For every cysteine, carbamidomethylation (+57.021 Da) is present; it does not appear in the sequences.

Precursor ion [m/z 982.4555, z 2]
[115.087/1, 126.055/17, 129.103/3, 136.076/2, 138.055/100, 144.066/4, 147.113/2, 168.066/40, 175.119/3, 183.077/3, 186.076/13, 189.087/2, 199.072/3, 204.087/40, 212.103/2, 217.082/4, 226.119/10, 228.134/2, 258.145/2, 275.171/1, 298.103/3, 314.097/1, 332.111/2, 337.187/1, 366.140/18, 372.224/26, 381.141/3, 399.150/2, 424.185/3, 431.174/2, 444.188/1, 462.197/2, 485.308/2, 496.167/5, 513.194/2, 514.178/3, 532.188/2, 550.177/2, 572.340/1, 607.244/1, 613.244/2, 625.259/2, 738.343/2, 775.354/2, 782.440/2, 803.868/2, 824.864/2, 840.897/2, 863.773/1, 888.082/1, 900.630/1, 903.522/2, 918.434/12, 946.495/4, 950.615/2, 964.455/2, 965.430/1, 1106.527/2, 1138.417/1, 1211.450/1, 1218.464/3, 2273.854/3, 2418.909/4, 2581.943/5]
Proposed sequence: EADTDVQVCPNYSIPQK [probable, 90%]
Chemical formula: C83H130N22O31S; Mass error: -1.5 ppm; Share of listed intensity explained: 15%; Protein's organism: Homo sapiens; Measured neutral mass: 1962.896 Da; Order not fixed by the main ion series: E1-D5, V6-V8, P10-Y12
Peak labels: y1 = 147.113, y2 = 275.171, y3 = 372.224, y4 = 485.308, y5 = 572.340, y8 = 946.495, y9 = 1106.527, b5 = 532.188, y1-H2O = 129.103, y2-NH3 = 258.145, b2-H2O = 183.077, b3-H2O = 298.103, b4-H2O = 399.150, b5-H2O = 514.178, b6-H2O = 613.244, imm(Y) = 136.076

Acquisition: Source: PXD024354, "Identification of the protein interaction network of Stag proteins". The material is from Homo sapiens. The sample: strain: HCT116 RAD21-mAID-mClover OsTIR1; material: chromatin-bound protein immunoprecipitate. The peptides come from proteins digested with trypsin. MS instrument: Q Exactive. Processing: isotope clusters collapsed and converted to charge 1; other peaks left as measured.